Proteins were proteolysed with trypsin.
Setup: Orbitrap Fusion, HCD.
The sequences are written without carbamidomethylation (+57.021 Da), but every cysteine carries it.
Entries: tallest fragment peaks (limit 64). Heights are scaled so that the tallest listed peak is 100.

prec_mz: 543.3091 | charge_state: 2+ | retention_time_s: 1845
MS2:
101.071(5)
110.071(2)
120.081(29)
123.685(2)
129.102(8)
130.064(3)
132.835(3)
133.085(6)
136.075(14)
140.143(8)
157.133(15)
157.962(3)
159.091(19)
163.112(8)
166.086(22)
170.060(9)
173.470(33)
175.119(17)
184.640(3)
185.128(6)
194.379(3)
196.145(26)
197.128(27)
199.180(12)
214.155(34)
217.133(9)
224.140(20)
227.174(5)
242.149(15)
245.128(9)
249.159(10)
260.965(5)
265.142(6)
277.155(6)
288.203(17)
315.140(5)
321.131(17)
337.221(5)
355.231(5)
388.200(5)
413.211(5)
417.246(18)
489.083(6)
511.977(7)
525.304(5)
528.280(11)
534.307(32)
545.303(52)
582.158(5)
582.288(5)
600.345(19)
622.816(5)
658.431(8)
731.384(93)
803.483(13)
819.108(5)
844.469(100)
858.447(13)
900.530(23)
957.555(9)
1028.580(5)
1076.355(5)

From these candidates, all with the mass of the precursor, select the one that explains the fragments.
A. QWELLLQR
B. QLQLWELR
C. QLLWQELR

C, namely QLLWQELR. Matched b and y ions: 3 for A, 6 for B and 9 for C.

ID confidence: near certain
Fragment matches: {"101.07": "a1", "159.09": "immonium W", "175.12": "y1", "199.18": "internal LL-CO", "214.16": "a2", "224.14": "b2-H2O", "227.17": "internal LL", "242.15": "b2", "288.20": "y2", "337.22": "b3-H2O", "355.23": "b3", "417.25": "y3", "528.28": "y4-NH3", "534.31": "prec-H2O++", "545.30": "y4", "731.38": "y5", "844.47": "y6", "957.56": "y7"}